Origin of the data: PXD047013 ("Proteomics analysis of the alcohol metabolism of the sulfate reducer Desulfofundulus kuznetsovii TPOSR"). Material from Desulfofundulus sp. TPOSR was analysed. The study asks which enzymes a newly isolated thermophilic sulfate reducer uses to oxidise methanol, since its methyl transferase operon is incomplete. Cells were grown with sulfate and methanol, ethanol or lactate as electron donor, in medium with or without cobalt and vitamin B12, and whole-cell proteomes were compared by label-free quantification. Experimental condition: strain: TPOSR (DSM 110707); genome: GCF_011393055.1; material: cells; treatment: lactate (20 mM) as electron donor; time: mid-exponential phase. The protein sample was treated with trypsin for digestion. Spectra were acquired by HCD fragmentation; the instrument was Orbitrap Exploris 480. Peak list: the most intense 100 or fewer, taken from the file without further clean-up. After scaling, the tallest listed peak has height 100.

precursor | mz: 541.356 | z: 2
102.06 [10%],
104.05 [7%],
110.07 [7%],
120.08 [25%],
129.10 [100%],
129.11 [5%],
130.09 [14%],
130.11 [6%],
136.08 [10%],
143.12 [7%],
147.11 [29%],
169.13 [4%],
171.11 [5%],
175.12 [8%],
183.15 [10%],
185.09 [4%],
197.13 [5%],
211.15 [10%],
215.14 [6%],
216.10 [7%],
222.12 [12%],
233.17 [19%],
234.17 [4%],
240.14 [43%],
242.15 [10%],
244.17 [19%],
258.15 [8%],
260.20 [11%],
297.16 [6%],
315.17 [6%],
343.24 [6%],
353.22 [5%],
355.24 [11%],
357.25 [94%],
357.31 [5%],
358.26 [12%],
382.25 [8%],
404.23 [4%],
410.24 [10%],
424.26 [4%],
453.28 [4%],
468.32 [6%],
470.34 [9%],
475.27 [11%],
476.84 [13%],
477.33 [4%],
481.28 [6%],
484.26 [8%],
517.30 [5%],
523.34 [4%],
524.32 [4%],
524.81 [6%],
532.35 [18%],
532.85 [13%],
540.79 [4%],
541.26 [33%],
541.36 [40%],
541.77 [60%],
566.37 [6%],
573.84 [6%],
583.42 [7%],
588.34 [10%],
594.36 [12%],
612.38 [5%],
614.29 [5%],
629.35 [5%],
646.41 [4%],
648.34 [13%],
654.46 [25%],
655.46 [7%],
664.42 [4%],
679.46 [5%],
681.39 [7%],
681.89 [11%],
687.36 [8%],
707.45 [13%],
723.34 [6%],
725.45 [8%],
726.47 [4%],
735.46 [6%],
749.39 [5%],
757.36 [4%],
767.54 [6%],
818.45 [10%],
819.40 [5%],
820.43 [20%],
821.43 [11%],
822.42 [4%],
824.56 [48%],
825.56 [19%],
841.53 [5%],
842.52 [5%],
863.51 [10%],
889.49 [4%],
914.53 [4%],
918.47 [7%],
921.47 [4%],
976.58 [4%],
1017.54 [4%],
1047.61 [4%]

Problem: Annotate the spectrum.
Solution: 147.11 [y1 +K], 260.20 [y2 +L], 357.25 [y3 +P], 470.34 [y4 +I], 583.42 [y5 +L], 654.46 [y6 +A], 767.54 [y7 +L], 824.56 [y8 +G], 476.84 [y9^2 +K], 258.15 [b2 +EK], 315.17 [b3 +G], 612.38 [b6 +LAL], 725.45 [b7 +I], 129.10 [y1-H2O], 130.09 [y1-NH3], 468.32 [y9-NH3^2], 240.14 [b2-H2O], 297.16 [b3-H2O], 410.24 [b4-H2O], 481.28 [b5-H2O], 594.36 [b6-H2O], 707.45 [b7-H2O], 102.06 [a1], 532.35 [p-H2O^2], 541.36 [p^2], 143.12 [int GL-CO], 171.11 [int GL], 183.15 [int IP-CO], 211.15 [int IP], 242.15 [int GLA], 355.24 [int GLAL], 130.11 [y1-H2O iso1], 358.26 [y3 iso1], 532.85 [p-H2O^2 iso1], 655.46 [y6 iso1], 825.56 [y8 iso1]

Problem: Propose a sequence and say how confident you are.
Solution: {"EKGLALIPLK": 0.99}

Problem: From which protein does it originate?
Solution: SsrA-binding protein (smpB, A0A1M6C5Y5, Desulfofundulus thermosubterraneus), residues 97 to 106.